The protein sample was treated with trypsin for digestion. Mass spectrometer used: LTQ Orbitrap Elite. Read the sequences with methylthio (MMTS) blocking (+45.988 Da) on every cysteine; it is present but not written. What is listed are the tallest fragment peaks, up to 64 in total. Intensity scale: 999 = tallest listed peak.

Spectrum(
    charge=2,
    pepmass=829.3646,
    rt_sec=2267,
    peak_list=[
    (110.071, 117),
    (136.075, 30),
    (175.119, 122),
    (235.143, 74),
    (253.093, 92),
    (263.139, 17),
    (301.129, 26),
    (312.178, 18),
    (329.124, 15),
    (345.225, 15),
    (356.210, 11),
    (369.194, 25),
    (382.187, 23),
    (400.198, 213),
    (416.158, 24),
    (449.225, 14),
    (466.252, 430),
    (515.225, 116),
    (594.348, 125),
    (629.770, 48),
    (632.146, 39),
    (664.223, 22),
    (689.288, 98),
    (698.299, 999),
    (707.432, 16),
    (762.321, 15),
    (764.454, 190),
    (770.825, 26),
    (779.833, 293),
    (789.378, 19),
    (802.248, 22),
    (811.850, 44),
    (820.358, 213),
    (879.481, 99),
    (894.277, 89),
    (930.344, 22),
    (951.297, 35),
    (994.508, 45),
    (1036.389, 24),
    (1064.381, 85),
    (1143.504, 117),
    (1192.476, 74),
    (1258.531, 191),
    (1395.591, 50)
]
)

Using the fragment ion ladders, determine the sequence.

For precursor m/z 829.3646 and charge 2+: neutral mass 1656.715 Da.

y ladder from the C-terminus, baseline water + proton = 19.018:
y1 175.119: +156.101 = R
y2 312.178: +137.059 = H
y4 466.252: +154.074 = a gap (could be G + P, in either order)
y5 594.348: +128.096 = K
y6 707.432: +113.084 = L/I
y7 764.454: +57.022 = G
y8 879.481: +115.027 = D
y9 994.508: +115.027 = D
y10 1143.504: +148.996 = C(+45.99)
y11 1258.531: +115.027 = D
y12 1395.591: +137.060 = H
What is left from the last y ion to MH+: 262.13 = a gap (could be V + Y, in either order)

b series from the N-terminal end, starting value H+ (1.007):
b2 263.139: +262.132 = a gap (could be V + Y, in either order)
b3 400.198: +137.059 = H
b4 515.225: +115.027 = D
b5 664.223: +148.998 = C(+45.99)
b7 894.277: +230.054 = a mass that would fit D + D
b8 951.297: +57.020 = G
b9 1064.381: +113.084 = L/I
b10 1192.476: +128.095 = K

What the steps support is <gap 262.132>HDCDDGLK<gap 154.074>HR; they leave the rest open. Leu and Ile weigh the same, so both are written L.

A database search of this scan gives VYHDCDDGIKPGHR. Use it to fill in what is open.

262.132 Da is VY, whose residues add up to 262.132.
154.074 Da is PG, whose residues add up to 154.074.
The peptide's calculated mass is 1656.714 Da.

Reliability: 99%
Labelled peaks:
m/z 110.071: imm(H)
m/z 136.075: imm(Y)
m/z 175.119: y1
m/z 235.143: a2
m/z 253.093: int HD
m/z 263.139: b2
m/z 301.129: int YH
m/z 312.178: y2
m/z 382.187: b3-H2O
m/z 400.198: b3
m/z 416.158: int YHD
m/z 449.225: y4-NH3
m/z 466.252: y4
m/z 515.225: b4
m/z 594.348: y5
m/z 629.770: y11++
m/z 664.223: b5
m/z 689.288: y12-H2O++
m/z 698.299: y12++
m/z 707.432: y6
m/z 764.454: y7
m/z 770.825: y13-H2O++
m/z 779.833: y13++
m/z 820.358: precursor-H2O++
m/z 879.481: y8
m/z 894.277: b7
m/z 951.297: b8
m/z 994.508: y9
m/z 1036.389: a9
m/z 1064.381: b9
m/z 1143.504: y10
m/z 1192.476: b10
m/z 1258.531: y11
m/z 1395.591: y12